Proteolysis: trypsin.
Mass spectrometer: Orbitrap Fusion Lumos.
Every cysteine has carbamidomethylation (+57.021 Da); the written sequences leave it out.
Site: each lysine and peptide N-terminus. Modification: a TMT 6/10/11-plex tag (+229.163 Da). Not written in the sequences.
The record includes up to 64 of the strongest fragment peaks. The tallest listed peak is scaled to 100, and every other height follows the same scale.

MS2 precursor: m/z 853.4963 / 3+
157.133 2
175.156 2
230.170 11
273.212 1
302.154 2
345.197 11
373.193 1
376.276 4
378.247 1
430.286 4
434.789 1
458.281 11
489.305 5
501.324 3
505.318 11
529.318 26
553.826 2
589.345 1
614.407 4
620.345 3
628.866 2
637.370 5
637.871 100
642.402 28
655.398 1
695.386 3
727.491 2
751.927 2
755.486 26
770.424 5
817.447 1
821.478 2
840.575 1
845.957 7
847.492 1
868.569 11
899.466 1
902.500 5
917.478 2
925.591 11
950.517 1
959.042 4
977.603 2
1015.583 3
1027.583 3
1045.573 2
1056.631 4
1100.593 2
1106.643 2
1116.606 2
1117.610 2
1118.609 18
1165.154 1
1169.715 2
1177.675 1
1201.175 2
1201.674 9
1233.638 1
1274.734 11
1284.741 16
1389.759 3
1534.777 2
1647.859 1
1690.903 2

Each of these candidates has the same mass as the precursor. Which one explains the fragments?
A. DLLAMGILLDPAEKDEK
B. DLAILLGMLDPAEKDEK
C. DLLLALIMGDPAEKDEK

Select B (DLAILLGMLDPAEKDEK).

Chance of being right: 99%
Fragment matches: 376.28 -> y1, 505.32 -> y2, 620.35 -> y3, 977.60 -> y4, 489.31 -> y4++, 1106.64 -> y5, 553.83 -> y5++, 1177.68 -> y6, 589.35 -> y6++, 1274.73 -> y7, 637.87 -> y7++, 1389.76 -> y8, 695.39 -> y8++, 751.93 -> y9++, 817.45 -> y10++, 1690.90 -> y11, 845.96 -> y11++, 902.50 -> y12++, 959.04 -> y13++, 1015.58 -> y14++, 345.20 -> b1, 458.28 -> b2, 529.32 -> b3, 642.40 -> b4, 755.49 -> b5, 868.57 -> b6, 925.59 -> b7, 1056.63 -> b8, 1169.72 -> b9, 1284.74 -> b10, 1027.58 -> b15++, 628.87 -> y7-H2O++, 430.29 -> a2, 501.32 -> a3, 614.41 -> a4, 727.49 -> a5, 840.58 -> a6, 847.49 -> precursor-H2O+++, 302.15 -> internal-LGM, 655.40 -> internal-PAEK, 770.42 -> internal-PAEKD, 899.47 -> internal-PAEKDE, 230.17 -> tag ion